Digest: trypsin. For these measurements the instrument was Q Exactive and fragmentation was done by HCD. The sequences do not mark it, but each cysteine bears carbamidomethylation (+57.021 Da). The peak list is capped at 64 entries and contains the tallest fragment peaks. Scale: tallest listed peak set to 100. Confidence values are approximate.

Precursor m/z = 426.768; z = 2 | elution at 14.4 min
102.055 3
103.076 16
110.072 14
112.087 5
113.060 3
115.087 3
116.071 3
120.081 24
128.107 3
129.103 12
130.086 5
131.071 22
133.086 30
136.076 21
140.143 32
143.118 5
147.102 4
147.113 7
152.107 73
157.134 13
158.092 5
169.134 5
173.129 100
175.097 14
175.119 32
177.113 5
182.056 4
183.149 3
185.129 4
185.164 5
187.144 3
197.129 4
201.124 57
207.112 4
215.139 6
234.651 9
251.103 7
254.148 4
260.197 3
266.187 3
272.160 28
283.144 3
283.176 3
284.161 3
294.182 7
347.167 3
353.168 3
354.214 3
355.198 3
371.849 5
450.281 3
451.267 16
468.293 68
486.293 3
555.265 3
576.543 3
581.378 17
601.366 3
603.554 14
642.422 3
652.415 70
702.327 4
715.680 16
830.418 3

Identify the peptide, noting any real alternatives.
1) SLAIPK[Crotonyl]R, probability 98%

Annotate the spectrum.
112.087 → imm R-NH3
157.134 → int LA-CO
158.092 → y1-NH3
173.129 → a2
175.119 → y1
185.129 → int LA
201.124 → b2
254.148 → b3-H2O
266.187 → int PK[Crotonyl]-CO
272.160 → b3
294.182 → int PK[Crotonyl]
354.214 → y2-NH3
450.281 → y3-H2O
451.267 → y3-NH3
468.293 → y3
581.378 → y4
652.415 → y5

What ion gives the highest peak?
The m/z 173.129 peak is a2, meaning the first 2 residues (SL), charge 1+, minus CO.

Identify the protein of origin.
Poly(A) polymerase I (pcnB, P0ABF3), residues 359 to 365.

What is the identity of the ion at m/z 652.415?
m/z 652.415 is identified as y5, representing the last 5 residues (AIPKR), charge 1+.